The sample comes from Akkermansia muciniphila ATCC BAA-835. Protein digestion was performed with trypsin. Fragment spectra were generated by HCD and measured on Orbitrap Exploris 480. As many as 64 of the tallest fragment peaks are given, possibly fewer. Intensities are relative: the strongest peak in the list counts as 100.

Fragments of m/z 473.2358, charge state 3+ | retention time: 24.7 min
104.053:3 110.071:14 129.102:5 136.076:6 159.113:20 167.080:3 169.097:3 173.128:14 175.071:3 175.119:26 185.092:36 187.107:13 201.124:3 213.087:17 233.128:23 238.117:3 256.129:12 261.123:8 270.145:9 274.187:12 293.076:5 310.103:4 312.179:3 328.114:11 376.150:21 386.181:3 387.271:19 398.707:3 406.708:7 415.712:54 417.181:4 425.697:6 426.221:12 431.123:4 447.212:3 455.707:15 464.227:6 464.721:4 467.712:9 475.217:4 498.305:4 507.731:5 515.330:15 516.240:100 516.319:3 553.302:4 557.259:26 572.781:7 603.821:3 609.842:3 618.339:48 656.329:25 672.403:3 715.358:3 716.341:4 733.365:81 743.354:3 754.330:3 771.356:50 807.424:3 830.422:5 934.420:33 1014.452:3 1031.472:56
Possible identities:
#1 VSSLPYDVMNHR - near certain, 99%
Modified residues: none | Formula: C61H96N18O19S | Error: +2.5 ppm | Share of listed intensity explained: 55% | Backbone bonds with an ion: 10 of 11 | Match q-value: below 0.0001 | Protein: DUF1015 domain-containing protein (Amuc_0704, B2UQ06) | Protein positions: 20-31 | Protein's organism: Akkermansia muciniphila | Measured neutral mass: 1416.686 Da | Stretches of unproven order: V1-S2
Peak assignments:
- 104.053: immonium M
- 110.071: immonium H
- 136.076: immonium Y
- 159.113: a2
- 169.097: b2-H2O
- 173.128: internal-SL-CO
- 175.071: internal-SS
- 175.119: y1
- 187.107: b2
- 201.124: internal-SL
- 233.128: internal-PY-CO
- 256.129: b3-H2O
- 261.123: internal-PY
- 312.179: y2
- 376.150: internal-PYD
- 386.181: y6^2
- 426.221: y3
- 467.712: y7^2
- 475.217: internal-PYDV
- 507.731: y8-NH3^2
- 516.240: y8^2
- 557.259: y4
- 572.781: y9^2
- 656.329: y5
- 754.330: y6-NH3
- 771.356: y6
- 934.420: y7
- 1014.452: y8-NH3
- 1031.472: y8